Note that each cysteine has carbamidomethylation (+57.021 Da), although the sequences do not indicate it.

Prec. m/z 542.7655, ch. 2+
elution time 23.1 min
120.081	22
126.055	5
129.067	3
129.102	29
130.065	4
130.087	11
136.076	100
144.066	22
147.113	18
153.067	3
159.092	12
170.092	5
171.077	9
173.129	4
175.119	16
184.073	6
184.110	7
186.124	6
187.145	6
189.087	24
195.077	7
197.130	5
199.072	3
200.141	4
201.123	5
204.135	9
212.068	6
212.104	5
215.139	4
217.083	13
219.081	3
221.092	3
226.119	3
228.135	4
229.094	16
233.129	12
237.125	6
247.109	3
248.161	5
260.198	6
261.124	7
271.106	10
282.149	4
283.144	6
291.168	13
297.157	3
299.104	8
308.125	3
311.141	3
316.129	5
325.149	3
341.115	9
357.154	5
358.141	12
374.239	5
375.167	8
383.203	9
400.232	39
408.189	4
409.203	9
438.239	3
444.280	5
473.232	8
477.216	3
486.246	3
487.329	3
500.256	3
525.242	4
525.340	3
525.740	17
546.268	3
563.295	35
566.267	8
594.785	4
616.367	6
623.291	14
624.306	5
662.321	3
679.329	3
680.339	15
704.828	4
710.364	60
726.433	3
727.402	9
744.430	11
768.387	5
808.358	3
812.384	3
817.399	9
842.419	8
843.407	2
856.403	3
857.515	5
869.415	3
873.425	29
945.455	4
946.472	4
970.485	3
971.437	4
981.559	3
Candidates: {"NPYFYPQR": "99%"}
Elemental formula: C52H69N13O13
Explained intensity: 40%
Bonds covered: 6 of 7
Precursor neutral mass: 1083.516 Da
Order taken from the database: P6-Q7
Annotated peaks: 120.081 [imm. F], 136.076 [imm. Y], 175.119 [y1], 184.110 [a2], 195.077 [b2-NH3], 212.104 [b2], 282.149 [y4^2], 357.154 [b3-H2O], 358.141 [b3-NH3], 375.167 [b3], 383.203 [y3-NH3], 400.232 [y3], 546.268 [y4-NH3], 563.295 [y4], 710.364 [y5], 856.403 [y6-NH3], 873.425 [y6], 970.485 [y7]
Probably co-isolated: NNIQELNIK/2 at m/z 543.30, with 147.113 [y1], 229.094 [b2], 260.198 [y2], 374.239 [y3], 487.329 [y4], 616.367 [y5], 744.430 [y6], 857.515 [y7]

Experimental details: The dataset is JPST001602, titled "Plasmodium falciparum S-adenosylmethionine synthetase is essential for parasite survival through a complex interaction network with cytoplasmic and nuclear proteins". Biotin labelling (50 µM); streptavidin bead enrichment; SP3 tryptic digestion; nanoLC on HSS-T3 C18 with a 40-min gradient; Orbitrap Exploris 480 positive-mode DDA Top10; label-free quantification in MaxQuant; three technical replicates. Sample details: organism: Plasmodium falciparum; strain: NF54; extract: streptavidin pull-down of biotinylated proteins; method: nanoLC-MS/MS Orbitrap Exploris 480 DDA positive mode. Digestion: trypsin. Fragmentation was carried out by HCD.